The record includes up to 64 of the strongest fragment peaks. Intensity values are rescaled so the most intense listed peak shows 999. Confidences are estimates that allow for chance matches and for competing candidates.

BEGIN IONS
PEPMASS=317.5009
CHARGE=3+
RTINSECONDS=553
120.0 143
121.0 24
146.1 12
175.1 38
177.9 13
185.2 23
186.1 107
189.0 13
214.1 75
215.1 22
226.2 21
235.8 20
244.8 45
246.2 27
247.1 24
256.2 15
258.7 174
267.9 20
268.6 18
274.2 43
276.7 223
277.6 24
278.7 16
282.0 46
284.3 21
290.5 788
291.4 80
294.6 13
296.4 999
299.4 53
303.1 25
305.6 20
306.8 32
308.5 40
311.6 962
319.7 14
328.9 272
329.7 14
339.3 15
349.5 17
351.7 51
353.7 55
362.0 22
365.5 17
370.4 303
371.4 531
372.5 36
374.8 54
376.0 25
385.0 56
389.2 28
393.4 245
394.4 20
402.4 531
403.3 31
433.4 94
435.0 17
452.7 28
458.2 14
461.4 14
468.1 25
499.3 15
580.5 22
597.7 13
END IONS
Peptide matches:
#1 FM(+15.99)REPVR | firm, 98%
Formula: C41H67N13O11S; Calculated mass: 949.4804 Da; Precursor error: +0.5 ppm; Explained intensity: 56%; From protein: RNA helicase (PTTT1_LOCUS44432, A0A8J9X627); Species: Phaeodactylum tricornutum; Measured neutral mass: 949.481 Da
Peak identities: 120.0 is immonium F, 175.1 is y1, 186.1 is y3^2, 274.2 is y2, 290.5 is b4^2, 311.6 is precursor-H2O^3, 328.9 is y5^2, 371.4 is y3, 372.5 is y3 isotope, 393.4 is y6-H2O^2, 402.4 is y6^2, 433.4 is b3-H2O

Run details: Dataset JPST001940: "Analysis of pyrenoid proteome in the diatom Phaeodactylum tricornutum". The sample originates from Phaeodactylum tricornutum. Digestion: trypsin. Note that the instrument was LTQ Orbitrap. Low-resolution MS/MS; allow 0.5 m/z on fragment masses.